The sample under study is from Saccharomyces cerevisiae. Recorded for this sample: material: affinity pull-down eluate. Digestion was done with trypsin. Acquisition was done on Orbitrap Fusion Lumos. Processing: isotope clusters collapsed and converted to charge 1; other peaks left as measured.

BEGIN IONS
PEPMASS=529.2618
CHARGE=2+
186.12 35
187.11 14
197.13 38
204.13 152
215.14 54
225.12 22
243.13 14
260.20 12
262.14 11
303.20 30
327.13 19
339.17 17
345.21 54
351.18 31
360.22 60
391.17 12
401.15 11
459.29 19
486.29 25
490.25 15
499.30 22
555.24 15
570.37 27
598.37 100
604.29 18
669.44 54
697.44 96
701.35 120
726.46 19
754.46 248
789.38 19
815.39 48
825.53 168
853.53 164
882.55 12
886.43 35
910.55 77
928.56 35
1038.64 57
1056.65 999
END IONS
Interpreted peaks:
  215.14 a2
  225.12 b2-18
  243.13 b2
  262.14 y2
  339.17 b3-18
  351.18 y6^2
  490.25 y4
  604.29 y5
  701.35 y6
  815.39 y7
Assignment: ELNPNDIDK, high, 90%
Explained intensity: 12%; Protein match: DNA replication licensing factor MCM4 (MCM4, P30665); Residues: 316-324; Precursor neutral mass: 1056.509 Da; Residues whose order the peaks leave open: E1-L2, D6-I7, D8-K9